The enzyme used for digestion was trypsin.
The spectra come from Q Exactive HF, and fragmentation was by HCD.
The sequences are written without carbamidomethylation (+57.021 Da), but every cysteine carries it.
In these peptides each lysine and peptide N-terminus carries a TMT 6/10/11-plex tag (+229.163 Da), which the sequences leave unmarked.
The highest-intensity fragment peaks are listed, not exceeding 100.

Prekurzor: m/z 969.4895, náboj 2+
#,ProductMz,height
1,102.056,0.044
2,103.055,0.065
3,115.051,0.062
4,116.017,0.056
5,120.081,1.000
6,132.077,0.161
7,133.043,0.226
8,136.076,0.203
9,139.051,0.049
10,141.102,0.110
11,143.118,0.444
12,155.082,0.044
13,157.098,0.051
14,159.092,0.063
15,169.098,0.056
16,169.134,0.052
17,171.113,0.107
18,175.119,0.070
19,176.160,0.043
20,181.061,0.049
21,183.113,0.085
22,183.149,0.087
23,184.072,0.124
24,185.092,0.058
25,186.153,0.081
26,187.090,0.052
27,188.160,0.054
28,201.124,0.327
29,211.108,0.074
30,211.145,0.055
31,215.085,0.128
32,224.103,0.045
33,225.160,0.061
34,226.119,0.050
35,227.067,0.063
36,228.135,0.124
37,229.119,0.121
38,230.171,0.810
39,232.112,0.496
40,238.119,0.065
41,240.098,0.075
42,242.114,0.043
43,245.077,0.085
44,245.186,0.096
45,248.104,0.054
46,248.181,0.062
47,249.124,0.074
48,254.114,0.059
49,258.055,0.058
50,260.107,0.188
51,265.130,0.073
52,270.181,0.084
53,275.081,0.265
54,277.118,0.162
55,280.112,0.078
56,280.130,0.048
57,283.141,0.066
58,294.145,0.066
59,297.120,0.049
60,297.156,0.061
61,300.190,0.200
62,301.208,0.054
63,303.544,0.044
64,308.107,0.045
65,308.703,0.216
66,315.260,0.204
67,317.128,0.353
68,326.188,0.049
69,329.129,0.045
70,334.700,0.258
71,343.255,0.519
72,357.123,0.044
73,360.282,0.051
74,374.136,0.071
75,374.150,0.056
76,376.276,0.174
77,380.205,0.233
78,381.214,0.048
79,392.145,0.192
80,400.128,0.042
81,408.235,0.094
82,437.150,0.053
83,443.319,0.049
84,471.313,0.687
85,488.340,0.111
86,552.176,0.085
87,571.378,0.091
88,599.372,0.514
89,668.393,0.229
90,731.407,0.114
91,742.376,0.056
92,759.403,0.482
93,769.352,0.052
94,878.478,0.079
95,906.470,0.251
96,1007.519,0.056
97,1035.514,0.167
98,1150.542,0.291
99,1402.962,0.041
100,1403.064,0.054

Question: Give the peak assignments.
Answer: 245.186 = y2 +IL; 343.255 = b1 +L; 471.313 = b2 +Q; 599.372 = b3 +Q; 759.403 = b4 +C; 906.470 = b5 +F; 1035.514 = b6 +E; 1150.542 = b7 +D; 742.376 = b4-NH3; 315.260 = a1; 443.319 = a2; 571.378 = a3; 731.407 = a4; 878.478 = a5; 1007.519 = a6; 270.181 = int VGI; 317.128 = int CVG; 374.136 = int FED-H2O; 374.150 = int NCV; 392.145 = int FED; 437.150 = int CFE; 552.176 = int CFED; 102.056 = E immonium; 120.081 = F immonium; 133.043 = C(cam) immonium; 230.171 = intact tag

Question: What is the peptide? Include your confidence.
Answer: LQQCFEDLNCVGIL - almost certain, 99%

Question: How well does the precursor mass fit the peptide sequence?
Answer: m/z (calc) = 969.4868; error = +2.8 ppm.

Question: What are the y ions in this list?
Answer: y2.